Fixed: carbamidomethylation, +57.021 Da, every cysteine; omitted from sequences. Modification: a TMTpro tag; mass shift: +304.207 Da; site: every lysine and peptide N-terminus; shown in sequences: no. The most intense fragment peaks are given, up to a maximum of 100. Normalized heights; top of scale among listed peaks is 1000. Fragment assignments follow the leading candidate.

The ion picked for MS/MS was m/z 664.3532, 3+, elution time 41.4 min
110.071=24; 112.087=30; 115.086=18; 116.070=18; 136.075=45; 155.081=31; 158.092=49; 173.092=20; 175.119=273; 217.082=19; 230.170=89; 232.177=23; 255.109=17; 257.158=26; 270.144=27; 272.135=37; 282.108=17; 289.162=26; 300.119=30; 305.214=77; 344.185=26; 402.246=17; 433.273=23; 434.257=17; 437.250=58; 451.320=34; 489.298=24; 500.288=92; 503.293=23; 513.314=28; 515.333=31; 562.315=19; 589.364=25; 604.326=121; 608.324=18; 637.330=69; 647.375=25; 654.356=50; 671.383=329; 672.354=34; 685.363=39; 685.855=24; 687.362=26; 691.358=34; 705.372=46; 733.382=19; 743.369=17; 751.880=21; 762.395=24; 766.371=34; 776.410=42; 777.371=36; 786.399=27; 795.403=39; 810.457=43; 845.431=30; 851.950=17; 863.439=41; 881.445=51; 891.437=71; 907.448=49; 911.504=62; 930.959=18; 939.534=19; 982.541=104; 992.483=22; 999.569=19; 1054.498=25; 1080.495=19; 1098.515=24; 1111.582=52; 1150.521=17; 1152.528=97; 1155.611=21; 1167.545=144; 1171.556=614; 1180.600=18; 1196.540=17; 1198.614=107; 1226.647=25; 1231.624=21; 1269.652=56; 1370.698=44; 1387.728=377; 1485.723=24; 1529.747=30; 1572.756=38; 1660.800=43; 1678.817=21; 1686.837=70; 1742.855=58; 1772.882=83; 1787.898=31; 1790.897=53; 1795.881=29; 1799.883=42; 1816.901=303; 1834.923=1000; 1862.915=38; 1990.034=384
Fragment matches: 175.12 y1 +R | 289.16 y2 +N | 402.25 y3 +L | 503.29 y4 +T | 671.38 y6 +PA | 999.57 y9 +ATR | 500.29 y9++ | 608.32 y11++ +SE | 1387.73 y13 +TA | 751.88 y14++ +D | 489.30 b2 +PS | 604.33 b3 +D | 705.37 b4 +T | 776.41 b5 +A | 863.44 b6 +S | 992.48 b7 +E | 795.40 b13++ | 851.95 b14++ +L | 158.09 y1-NH3 | 272.14 y2-NH3 | 654.36 y6-NH3 | 810.46 y7-NH3 | 911.50 y8-NH3 | 982.54 y9-NH3 | 1111.58 y10-NH3 | 1198.61 y11-NH3 | 1269.65 y12-NH3 | 1370.70 y13-NH3 | 685.36 y13-H2O++ | 685.86 y13-NH3++ | 1485.72 y14-NH3 | 743.37 y14-NH3++ | 687.36 b4-H2O | 845.43 b6-H2O | 786.40 b13-H2O++ | 270.14 PAT internal | 112.09 imm R-NH3 | 305.21 cleaved tag
Likeliest peptide: PSDTASEATRPATLNR (prob. 99%)
Calculated mass: 1990.0404 Da | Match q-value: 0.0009 | Measured neutral mass: 1990.038 Da | Order not fixed by the main ion series: P1-S2, A8-R10, P11-A12

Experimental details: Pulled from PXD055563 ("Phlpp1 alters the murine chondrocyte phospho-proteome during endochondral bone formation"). Organism: Mus musculus. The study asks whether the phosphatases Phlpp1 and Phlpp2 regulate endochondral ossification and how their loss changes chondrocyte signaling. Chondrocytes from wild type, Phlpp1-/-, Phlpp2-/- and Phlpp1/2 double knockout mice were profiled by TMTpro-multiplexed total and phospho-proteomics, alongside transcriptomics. Conditions of this sample: material: chondrocytes; extract: total protein (unenriched); fraction: 05. Peptides were generated by digestion with trypsin. The peptides were measured on Orbitrap Fusion Lumos.